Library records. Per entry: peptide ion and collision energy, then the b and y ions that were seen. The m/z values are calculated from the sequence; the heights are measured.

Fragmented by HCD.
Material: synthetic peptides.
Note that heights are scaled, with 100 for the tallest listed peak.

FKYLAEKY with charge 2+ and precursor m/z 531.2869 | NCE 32
182.0812|34% y1
276.1707|69% b2
310.1761|81% y2
439.2340|57% b3
440.7500|2% b7++
457.7527|36% y7++
510.2558|52% y4
552.3181|10% b4
623.3399|54% y5
752.3978|12% b6
786.4033|100% y6
880.4927|4% b7
914.4982|12% y7

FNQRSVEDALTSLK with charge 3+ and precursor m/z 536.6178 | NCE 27
147.1128|9% y1
260.1969|6% y2
262.1186|18% b2
273.6428|2% b4++
281.1840|3% y5++
316.7025|2% y6++
317.1588|6% b5++
347.2289|12% y3
366.6930|7% b6++
374.2160|2% y7++
390.1772|1% b3
431.2143|11% b7++
438.7373|2% y8++
448.2766|40% y4
488.7278|16% b8++
524.2463|8% b9++
546.2783|3% b4
561.3607|36% y5
580.7884|2% b10++
609.8381|15% y11++
631.3122|1% b11++
632.3978|25% y6
633.3104|9% b5
673.8674|82% y12++
730.8888|100% y13++
732.3787|21% b6
747.4247|52% y7
861.4213|7% b7
876.4673|40% y8
975.5357|2% y9
976.4483|5% b8
1047.4854|8% b9
1062.5677|1% y10

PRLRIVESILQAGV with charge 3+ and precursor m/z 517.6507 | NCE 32
118.0863|18% y1
175.1077|28% y2
246.1448|8% y3
432.7743|3% b7++
476.2903|7% b8++
532.8324|40% b9++
589.3744|56% b10++
653.4037|100% b11++
688.9222|26% b12++
717.4330|33% b13++
1177.7416|1% b10

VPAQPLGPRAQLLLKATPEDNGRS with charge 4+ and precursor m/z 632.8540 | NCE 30
197.1284|16% b2
268.1656|7% b3
387.6725|43% y7++
396.2242|18% b4
433.2154|12% y4
438.1963|7% y8++
537.7623|9% y10++
548.2423|7% y5
552.0103|4% b16+++
558.3196|2% b11++
585.6928|7% b17+++
614.8617|5% b12++
622.6779|4% y17+++
641.6851|7% y18+++
671.4037|11% b13++
677.2849|5% y6
679.3798|5% y19+++
711.7307|100% y20+++
727.9457|5% b14++
754.4169|23% y21+++
774.3376|64% y7
778.0959|45% y22+++
810.4468|30% y23+++
827.5118|4% b16++
875.3854|14% y8
878.0356|2% b17++
946.4225|16% y9
1067.0924|5% y20++
1074.5175|4% y10

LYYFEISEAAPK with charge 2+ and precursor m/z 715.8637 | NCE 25
147.1128|2% y1
244.1656|18% y2
277.1547|50% b2
315.2027|7% y3
386.2398|4% y4
440.2180|17% b3
496.2584|1% y9++
515.2824|5% y5
577.7900|8% y10++
587.2864|2% b4
602.3144|21% y6
659.3217|2% y11++
715.3985|100% y7
716.3290|3% b5
829.4131|2% b6
844.4411|31% y8
991.5095|37% y9
1154.5729|49% y10
1317.6361|4% y11

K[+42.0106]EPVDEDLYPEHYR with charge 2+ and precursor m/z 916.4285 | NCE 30
175.1190|3% y1
300.1554|46% b2
338.1823|7% y2
397.2082|7% b3
475.2412|13% y3
496.2766|5% b4
604.2838|3% y4
611.3035|2% b5
668.7938|6% y10++
701.3365|97% y5
718.3281|2% y11++
766.8544|100% y12++
831.3757|3% y13++
864.3999|39% y6
968.4571|2% b8
977.4839|32% y7
1092.5109|22% y8
1131.5205|2% b9
1221.5535|26% y9
1336.5804|48% y10
1435.6488|8% y11
1532.7015|72% y12

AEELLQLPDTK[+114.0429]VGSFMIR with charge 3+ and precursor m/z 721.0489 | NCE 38
175.1190|24% y1
201.0870|71% b2
288.2030|9% y2
330.1296|47% b3
405.2206|2% y7++
419.2435|8% y3
443.2137|16% b4
566.3119|9% y4
576.8134|9% y9++
653.3439|14% y5
682.8532|45% y11++
684.3563|5% b6
710.3654|100% y6
739.3952|6% y12++
797.4404|3% b7
809.4338|67% y7
1009.5201|3% b9
1051.5717|17% y8
1152.6194|31% y9
1267.6464|14% y10
1364.6991|75% y11
1477.7832|7% y12